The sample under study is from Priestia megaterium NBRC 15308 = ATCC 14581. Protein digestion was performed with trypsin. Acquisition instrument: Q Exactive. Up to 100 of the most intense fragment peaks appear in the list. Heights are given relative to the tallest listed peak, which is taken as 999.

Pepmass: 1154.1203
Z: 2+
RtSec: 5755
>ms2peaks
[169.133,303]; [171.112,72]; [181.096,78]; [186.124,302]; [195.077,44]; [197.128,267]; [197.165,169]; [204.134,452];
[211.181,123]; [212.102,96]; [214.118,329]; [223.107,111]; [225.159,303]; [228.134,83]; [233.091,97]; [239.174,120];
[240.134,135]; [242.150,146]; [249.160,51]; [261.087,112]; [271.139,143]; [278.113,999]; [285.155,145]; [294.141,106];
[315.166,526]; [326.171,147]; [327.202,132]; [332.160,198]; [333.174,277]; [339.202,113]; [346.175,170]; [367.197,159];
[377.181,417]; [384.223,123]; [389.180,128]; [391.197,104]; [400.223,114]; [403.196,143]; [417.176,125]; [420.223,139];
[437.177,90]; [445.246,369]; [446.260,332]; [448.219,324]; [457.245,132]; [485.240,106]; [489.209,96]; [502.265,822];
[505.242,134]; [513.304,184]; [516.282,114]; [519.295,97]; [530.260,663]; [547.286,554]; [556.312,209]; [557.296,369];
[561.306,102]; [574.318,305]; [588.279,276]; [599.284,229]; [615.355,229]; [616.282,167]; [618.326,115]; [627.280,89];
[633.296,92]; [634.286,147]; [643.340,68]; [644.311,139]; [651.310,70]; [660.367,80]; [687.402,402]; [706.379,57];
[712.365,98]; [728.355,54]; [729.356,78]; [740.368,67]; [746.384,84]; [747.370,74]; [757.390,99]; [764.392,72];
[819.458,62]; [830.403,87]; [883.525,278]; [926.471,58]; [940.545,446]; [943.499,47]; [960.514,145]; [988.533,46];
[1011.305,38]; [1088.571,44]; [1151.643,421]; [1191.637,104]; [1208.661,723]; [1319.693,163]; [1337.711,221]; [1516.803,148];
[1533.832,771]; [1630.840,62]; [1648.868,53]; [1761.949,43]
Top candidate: GLYNVINPVEGPNGPVIQIEGK
Probability: 0.99
Other possibilities: nothing close
Formula: C104H167N27O32 | Theoretical neutral mass: 2306.2270 Da | Matched intensity: 59% | Backbone bonds with an ion: 15 of 21 | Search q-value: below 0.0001 | Source protein: Pyridoxal phosphate-dependent acyltransferase family protein (BG04_3849, A0A0B6AI22) | Measured neutral mass: 2306.226 Da | Stretches of unproven order: G1-L2, Y3-N4, P8-V9, P12-N13, P15-V16, G21-K22
Ion assignments:
- int(YN), 278.113
- y15, 1533.832
- y12, 1208.661
- b5-NH3, 530.260
- b5, 547.286
- y3-H2O, 315.166
- y2, 204.134
- y9, 940.545
- y11, 1151.643
- int(YNV), 377.181
- y6, 687.402
- y5-NH3, 557.296
- y4, 446.260
- int(NV), 214.118
- b4, 448.219
- y5, 574.318
- int(PV-CO), 169.133
- y2-H2O, 186.124
- y8, 883.525
- y3, 333.174
- int(PV), 197.128
- y13, 1337.711
- y5-H2O, 556.312
- y13-H2O, 1319.693
- y15-NH3, 1516.803
- int(PVE), 326.171
- int(IQ), 242.150
- a4, 420.223
- int(NVI), 327.202
- y12-NH3, 1191.637
- int(LYN), 391.197
- b7-NH3, 757.390
- a5, 519.295
- int(NP), 212.102
- int(IN), 228.134
- b6, 660.367
- b2, 171.112
- b6-NH3, 643.340
- y16-NH3, 1630.840